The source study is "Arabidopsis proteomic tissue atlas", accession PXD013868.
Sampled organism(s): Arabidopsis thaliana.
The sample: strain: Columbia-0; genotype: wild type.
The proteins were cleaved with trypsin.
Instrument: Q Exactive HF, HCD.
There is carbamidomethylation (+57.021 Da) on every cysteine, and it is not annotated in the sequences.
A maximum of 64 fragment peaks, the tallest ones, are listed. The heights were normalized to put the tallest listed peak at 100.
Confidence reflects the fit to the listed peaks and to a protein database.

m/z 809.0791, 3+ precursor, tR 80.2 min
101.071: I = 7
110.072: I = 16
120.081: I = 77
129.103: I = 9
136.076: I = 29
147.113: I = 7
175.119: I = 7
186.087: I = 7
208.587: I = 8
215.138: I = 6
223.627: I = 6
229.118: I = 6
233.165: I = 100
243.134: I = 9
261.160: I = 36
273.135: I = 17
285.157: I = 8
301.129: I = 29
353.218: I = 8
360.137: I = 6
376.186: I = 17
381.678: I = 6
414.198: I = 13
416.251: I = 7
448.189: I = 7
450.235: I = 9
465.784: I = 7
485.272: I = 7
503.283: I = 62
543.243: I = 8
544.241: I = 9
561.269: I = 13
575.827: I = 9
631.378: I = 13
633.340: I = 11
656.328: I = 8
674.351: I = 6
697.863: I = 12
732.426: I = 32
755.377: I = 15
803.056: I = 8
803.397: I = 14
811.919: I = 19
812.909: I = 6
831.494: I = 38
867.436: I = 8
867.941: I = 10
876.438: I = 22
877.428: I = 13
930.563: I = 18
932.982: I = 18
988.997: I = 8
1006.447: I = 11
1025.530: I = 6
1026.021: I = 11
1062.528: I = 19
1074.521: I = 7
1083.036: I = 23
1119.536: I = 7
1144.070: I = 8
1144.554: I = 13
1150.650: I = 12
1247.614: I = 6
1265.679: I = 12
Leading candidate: FLDGQLELDEDGYVVTKPGTTK, 0.99
Modifications: none; Molecular formula: C108H169N25O38; Calculated mass: 2424.2060 Da; Explained intensity: 75%
Identified fragments:
101.071: I = 7 <immonium Q>
110.072: I = 16 <none>
120.081: I = 77 <immonium F>
129.103: I = 9 <y_1-H2O>
136.076: I = 29 <immonium Y>
147.113: I = 7 <y_1>
175.119: I = 7 <none>
186.087: I = 7 <int. GQ>
208.587: I = 8 <none>
215.138: I = 6 <int. LE-CO>
223.627: I = 6 <none>
229.118: I = 6 <int. LD>
233.165: I = 100 <a_2>
243.134: I = 9 <int. LE>
261.160: I = 36 <b_2>
273.135: I = 17 <none>
285.157: I = 8 <none>
301.129: I = 29 <none>
353.218: I = 8 <none>
360.137: I = 6 <none>
376.186: I = 17 <b_3>
381.678: I = 6 <none>
414.198: I = 13 <int. LDGQ>
416.251: I = 7 <y_8++>
448.189: I = 7 <none>
450.235: I = 9 <none>
465.784: I = 7 <y_9++>
485.272: I = 7 <y_5-H2O>
503.283: I = 62 <y_5>
543.243: I = 8 <none>
544.241: I = 9 <b_5-NH3>
561.269: I = 13 <b_5>
575.827: I = 9 <y_11++>
631.378: I = 13 <y_6>
633.340: I = 11 <y_12++>
656.328: I = 8 <none>
674.351: I = 6 <b_6>
697.863: I = 12 <y_13++>
732.426: I = 32 <y_7>
755.377: I = 15 <y_14++>
803.056: I = 8 <none>
803.397: I = 14 <b_7>
811.919: I = 19 <y_15++>
812.909: I = 6 <none>
831.494: I = 38 <y_8>
867.436: I = 8 <y_16-H2O++>
867.941: I = 10 <y_16-H2O++ iso1>
876.438: I = 22 <y_16++>
877.428: I = 13 <none>
930.563: I = 18 <y_9>
932.982: I = 18 <y_17++>
988.997: I = 8 <none>
1006.447: I = 11 <none>
1025.530: I = 6 <y_19++>
1026.021: I = 11 <none>
1062.528: I = 19 <none>
1074.521: I = 7 <y_20-NH3++>
1083.036: I = 23 <y_20++>
1119.536: I = 7 <none>
1144.070: I = 8 <none>
1144.554: I = 13 <none>
1150.650: I = 12 <y_11>
1247.614: I = 6 <none>
1265.679: I = 12 <y_12>